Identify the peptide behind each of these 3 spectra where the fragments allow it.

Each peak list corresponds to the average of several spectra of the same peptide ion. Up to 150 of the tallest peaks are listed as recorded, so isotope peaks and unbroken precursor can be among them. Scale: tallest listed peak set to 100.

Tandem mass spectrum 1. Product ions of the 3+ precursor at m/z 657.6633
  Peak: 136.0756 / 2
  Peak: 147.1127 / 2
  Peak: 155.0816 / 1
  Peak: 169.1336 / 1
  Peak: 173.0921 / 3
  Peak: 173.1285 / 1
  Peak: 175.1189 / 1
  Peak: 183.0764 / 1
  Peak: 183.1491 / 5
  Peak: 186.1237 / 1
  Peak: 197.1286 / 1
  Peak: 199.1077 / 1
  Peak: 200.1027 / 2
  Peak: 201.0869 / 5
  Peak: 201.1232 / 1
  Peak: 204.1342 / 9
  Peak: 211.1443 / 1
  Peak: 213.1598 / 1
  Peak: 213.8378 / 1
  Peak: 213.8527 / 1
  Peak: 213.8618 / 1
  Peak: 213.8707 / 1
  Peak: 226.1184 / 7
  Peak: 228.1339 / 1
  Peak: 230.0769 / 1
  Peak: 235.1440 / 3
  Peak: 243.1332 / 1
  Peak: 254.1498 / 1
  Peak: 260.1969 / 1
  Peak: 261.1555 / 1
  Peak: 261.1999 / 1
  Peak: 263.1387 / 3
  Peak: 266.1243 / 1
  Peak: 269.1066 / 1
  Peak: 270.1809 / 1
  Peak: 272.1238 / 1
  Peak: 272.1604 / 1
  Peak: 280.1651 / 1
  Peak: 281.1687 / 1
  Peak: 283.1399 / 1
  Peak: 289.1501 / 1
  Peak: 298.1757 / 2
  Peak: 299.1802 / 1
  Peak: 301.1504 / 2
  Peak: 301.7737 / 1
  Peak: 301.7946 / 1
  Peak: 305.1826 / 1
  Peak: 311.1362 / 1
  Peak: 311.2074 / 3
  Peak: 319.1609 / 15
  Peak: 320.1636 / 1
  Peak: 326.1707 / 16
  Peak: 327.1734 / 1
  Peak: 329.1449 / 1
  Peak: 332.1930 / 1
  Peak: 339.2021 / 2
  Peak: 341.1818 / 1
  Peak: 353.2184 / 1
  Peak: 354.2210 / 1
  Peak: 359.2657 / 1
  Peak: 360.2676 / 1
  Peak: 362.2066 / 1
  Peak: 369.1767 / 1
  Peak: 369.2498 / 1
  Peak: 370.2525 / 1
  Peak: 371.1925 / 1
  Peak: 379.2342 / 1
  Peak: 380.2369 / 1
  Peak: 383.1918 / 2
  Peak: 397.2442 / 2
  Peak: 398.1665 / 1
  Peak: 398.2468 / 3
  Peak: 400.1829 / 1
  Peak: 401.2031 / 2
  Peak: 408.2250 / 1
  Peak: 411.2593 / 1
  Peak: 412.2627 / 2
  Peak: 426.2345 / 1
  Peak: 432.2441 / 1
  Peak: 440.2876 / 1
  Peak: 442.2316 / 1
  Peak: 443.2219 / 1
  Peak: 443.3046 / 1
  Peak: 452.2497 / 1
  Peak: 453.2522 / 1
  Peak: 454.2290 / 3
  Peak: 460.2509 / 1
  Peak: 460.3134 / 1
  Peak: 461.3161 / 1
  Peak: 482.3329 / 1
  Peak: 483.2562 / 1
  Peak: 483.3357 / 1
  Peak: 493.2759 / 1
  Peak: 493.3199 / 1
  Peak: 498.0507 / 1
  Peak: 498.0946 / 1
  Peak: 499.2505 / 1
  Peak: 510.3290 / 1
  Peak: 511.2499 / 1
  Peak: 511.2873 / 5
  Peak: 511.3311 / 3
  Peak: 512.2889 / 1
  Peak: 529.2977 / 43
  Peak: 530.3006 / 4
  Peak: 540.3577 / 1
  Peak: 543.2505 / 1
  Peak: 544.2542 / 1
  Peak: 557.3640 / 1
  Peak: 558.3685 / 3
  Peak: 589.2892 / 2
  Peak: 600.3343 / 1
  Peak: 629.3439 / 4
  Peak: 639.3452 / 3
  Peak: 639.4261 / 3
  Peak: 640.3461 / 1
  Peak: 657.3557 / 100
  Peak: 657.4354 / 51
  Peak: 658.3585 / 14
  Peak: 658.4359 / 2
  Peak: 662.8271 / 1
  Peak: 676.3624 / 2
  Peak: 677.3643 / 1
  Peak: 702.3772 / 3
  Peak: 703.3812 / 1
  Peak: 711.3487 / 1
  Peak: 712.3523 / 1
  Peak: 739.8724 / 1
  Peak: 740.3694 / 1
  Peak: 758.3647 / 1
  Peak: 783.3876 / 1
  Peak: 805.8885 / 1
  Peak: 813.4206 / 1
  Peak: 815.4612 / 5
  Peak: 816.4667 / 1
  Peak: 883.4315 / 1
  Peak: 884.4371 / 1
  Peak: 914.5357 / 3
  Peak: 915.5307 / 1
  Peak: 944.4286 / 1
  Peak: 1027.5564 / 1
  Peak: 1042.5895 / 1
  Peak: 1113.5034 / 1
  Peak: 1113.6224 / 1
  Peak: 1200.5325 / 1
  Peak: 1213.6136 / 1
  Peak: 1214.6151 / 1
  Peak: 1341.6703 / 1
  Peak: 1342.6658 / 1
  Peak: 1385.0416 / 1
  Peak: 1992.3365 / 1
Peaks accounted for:
136.0756  imm Y
175.1189  y1
235.1440  a2
263.1387  b2
362.2066  b3
662.8271  y12-NH3²⁺
676.3624  y6
677.3643  y6 isotope
739.8724  y13²⁺
740.3694  y13²⁺ isotope
758.3647  b6
813.4206  y7
944.4286  b8
1027.5564  y9
1213.6136  y11
1214.6151  y11 isotope
1341.6703  y12
1342.6658  y12 isotope
Candidates: {"VYVMHQGEITHSALTER": 0.90}
Modified residues: none
Formula: C85H135N25O27S
Bond coverage: 9 of 16
Protein: Autoinducer 2 import ATP-binding protein LsrA (lsrA, P77257)
Residues the ladder does not order: V1-Y2, G7-E8, I9-T10, S12-E16

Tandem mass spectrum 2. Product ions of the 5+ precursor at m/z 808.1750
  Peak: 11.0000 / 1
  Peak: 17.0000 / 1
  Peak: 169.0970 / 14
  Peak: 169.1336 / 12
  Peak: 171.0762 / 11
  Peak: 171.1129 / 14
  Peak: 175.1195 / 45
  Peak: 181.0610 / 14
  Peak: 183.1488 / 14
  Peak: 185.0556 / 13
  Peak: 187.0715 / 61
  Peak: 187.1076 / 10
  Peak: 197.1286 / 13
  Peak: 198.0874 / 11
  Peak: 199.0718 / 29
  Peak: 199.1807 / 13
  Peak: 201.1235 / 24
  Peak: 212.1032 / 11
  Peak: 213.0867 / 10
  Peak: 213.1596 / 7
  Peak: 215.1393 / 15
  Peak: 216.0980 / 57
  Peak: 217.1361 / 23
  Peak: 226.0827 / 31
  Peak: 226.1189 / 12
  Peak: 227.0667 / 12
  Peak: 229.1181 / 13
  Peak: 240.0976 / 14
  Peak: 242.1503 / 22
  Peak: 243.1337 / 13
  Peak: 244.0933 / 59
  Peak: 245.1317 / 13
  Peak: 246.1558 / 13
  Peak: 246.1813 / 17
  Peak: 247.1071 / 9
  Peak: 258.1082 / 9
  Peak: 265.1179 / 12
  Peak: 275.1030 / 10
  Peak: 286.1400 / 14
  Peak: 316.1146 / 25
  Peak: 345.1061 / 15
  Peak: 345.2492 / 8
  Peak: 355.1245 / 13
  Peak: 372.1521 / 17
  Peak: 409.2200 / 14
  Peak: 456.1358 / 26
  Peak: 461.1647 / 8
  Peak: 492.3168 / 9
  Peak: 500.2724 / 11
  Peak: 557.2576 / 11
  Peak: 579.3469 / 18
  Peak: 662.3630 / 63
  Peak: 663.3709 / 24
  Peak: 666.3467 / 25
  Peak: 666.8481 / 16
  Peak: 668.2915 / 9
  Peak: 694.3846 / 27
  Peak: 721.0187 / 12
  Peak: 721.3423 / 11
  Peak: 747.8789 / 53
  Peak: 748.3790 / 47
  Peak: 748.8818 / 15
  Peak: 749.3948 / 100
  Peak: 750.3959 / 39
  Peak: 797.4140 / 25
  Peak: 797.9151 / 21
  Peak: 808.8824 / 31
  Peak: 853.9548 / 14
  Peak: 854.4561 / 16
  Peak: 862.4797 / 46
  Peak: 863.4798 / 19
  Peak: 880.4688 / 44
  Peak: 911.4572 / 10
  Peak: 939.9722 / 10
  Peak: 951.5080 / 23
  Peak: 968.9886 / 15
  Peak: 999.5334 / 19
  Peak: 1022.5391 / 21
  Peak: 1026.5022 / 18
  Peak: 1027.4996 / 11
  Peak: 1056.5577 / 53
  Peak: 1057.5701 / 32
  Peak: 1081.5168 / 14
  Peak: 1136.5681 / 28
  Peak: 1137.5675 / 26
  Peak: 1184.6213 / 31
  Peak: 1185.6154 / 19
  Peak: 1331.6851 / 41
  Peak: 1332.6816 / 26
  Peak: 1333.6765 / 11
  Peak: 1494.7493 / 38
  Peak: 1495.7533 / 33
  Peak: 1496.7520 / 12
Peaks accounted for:
175.1195  y1
246.1558  y2
286.1400  int GDL
345.1061  int DGGD
409.2200  y3
500.2724  y9²⁺
662.3630  y6
663.3709  y6 isotope
666.3467  y12²⁺
666.8481  y12²⁺ isotope
747.8789  y13²⁺
748.3790  y13²⁺ isotope
748.8818  y13²⁺ 2nd isotope
749.3948  y7
750.3959  y7 isotope
797.4140  y14²⁺
797.9151  y14²⁺ isotope
853.9548  y15²⁺
854.4561  y15²⁺ isotope
862.4797  y8
863.4798  y8 isotope
939.9722  y17²⁺
999.5334  y9
1056.5577  y10
1057.5701  y10 isotope
1081.5168  y20-NH3²⁺
1184.6213  y11
1185.6154  y11 isotope
1331.6851  y12
1332.6816  y12 isotope
1333.6765  y12 2nd isotope
1494.7493  y13
1495.7533  y13 isotope
1496.7520  y13 2nd isotope
Candidates: {"YDVC(cam)FN(deam)HFFRARN(deam)EQDGGDLVYFQGHISPGVYAR": 0.70, "YDVC(cam)FNHFFRARN(deam)EQ(deam)DGGDLVYFQGHISPGVYAR": 0.05}
Localization is not certain.

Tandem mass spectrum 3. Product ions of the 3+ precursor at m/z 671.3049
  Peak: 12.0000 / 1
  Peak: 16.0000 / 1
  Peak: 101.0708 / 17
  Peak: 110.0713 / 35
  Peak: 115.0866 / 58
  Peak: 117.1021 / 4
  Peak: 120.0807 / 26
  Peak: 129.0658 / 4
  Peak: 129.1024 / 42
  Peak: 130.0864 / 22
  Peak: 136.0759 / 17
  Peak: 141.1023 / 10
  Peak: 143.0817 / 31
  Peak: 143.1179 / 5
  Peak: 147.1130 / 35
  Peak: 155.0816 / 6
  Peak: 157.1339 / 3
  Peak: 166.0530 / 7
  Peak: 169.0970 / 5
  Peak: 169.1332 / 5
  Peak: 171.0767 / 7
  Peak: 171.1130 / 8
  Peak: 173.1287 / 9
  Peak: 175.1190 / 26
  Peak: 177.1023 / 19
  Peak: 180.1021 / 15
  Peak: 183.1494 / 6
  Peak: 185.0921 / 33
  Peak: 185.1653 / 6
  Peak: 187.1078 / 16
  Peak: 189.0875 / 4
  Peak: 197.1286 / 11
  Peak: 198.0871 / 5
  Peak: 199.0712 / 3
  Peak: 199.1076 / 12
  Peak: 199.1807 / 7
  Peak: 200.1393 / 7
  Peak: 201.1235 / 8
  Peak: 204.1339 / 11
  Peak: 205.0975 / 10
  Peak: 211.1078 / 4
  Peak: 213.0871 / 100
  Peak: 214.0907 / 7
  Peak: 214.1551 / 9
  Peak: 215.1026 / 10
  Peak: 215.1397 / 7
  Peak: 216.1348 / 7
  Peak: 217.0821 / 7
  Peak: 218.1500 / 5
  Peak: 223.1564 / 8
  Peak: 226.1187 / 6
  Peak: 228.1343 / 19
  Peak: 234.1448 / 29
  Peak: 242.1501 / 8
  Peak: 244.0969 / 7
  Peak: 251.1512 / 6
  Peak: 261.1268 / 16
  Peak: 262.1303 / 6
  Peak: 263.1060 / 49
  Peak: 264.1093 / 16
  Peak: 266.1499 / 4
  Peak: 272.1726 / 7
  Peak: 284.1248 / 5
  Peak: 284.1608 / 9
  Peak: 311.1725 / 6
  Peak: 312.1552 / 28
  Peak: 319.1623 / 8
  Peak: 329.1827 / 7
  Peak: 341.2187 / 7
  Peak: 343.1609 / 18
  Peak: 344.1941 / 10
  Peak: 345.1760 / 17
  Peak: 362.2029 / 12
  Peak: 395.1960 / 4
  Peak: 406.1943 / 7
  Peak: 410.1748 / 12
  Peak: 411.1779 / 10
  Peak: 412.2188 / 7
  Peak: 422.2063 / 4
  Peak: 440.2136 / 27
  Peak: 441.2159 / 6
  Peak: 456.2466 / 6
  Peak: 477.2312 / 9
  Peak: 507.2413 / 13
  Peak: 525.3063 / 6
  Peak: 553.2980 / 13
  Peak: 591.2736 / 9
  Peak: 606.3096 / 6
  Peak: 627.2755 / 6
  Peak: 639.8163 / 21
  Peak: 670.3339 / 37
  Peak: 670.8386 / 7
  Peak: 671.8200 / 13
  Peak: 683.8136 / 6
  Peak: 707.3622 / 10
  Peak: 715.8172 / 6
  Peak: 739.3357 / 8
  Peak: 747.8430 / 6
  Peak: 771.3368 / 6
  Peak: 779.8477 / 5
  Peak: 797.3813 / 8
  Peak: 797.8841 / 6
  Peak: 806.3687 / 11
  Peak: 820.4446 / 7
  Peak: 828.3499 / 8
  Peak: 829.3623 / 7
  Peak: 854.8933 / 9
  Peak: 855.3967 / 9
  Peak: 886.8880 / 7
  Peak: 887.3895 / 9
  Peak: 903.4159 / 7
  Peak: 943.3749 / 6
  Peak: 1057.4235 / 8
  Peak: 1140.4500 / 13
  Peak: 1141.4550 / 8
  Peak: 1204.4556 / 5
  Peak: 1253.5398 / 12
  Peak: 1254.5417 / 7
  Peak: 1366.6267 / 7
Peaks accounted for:
101.0708  imm Q
115.0866  a2
129.1024  y1-H2O
130.0864  y1-NH3
143.0817  b2
147.1130  y1
216.1348  y2-H2O
234.1448  y2
284.1248  int APD
312.1552  int PDV
341.2187  int VQL
343.1609  int DVQ
344.1941  y3-H2O
345.1760  y3-NH3
362.2029  y3
440.2136  int PDVQ
441.2159  int PDVQ isotope
456.2466  int DVQL
477.2312  y4
553.2980  int PDVQL
591.2736  y5
683.8136  y12-CH4SO²⁺
715.8172  y12²⁺
747.8430  y13-CH4SO²⁺
771.3368  y13-NH3²⁺
779.8477  y13²⁺
806.3687  y7
854.8933  y15-CH4SO²⁺
855.3967  y15-CH4SO²⁺ isotope
886.8880  y15²⁺
887.3895  y15²⁺ isotope
943.3749  y8
1057.4235  y9
1140.4500  y10-CH4SO
1141.4550  y10-CH4SO isotope
1204.4556  y10
1253.5398  y11-CH4SO
1254.5417  y11-CH4SO isotope
1366.6267  y12-CH4SO
Candidates: {"AAPDVQLLM(ox)NDSQNDQSK with a sodium ion in place of a proton (+21.982 Da); the site is not settled": 0.99}
Protein: D-galactose/methyl-galactoside binding periplasmic protein MglB (mglB, P0AEE5)

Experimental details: Sampled organism(s): Escherichia coli. The spectra were recorded with HCD fragmentation.